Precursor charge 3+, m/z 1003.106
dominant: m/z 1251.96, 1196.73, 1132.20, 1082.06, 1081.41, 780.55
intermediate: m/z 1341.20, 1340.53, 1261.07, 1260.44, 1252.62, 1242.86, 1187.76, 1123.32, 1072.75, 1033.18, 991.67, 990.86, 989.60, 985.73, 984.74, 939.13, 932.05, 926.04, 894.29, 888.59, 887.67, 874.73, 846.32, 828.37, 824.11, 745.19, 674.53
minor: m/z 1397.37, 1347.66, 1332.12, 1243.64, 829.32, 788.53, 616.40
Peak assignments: 788.53 y6; 1347.66 y12; 674.53 y12^2+; 780.55 y14^2+; 824.11 y15^2+; 939.13 y17^2+; 989.60 y18^2+; 1033.18 y19^2+; 1081.41 y20^2+; 1132.20 y21^2+; 1196.73 y22^2+; 1340.53 y24^2+; 894.29 y24^3+; 1397.37 y25^2+; 616.40 b5; 745.19 b6; 846.32 b7; 828.37 b7-H2O; 874.73 y16^2+ or b16^2+; 1251.96 y23-NH3^2+ or y23-H2O^2+; 1260.44 y11 or b11
Best candidate: VDLC(cam)QETPSTETSPDSNEGGDEEQKVR
Reliability: very strong, 99%
Not ruled out: none
Monoisotopic mass: 3006.2996 Da
Backbone bonds with an ion: 12 of 26
Source protein: GTP-binding protein YPT52 (YPT52, P36018)
Residues: 127-153
Organism: Saccharomyces cerevisiae
Precursor neutral mass: 3006.296 Da

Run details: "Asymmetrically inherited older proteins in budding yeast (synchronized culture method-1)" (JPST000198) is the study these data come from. The biological source of the sample is Saccharomyces cerevisiae. Proteolysis was carried out with trypsin. The instrument used was LTQ Orbitrap. MS2 resolution: low (0.5 m/z tolerance).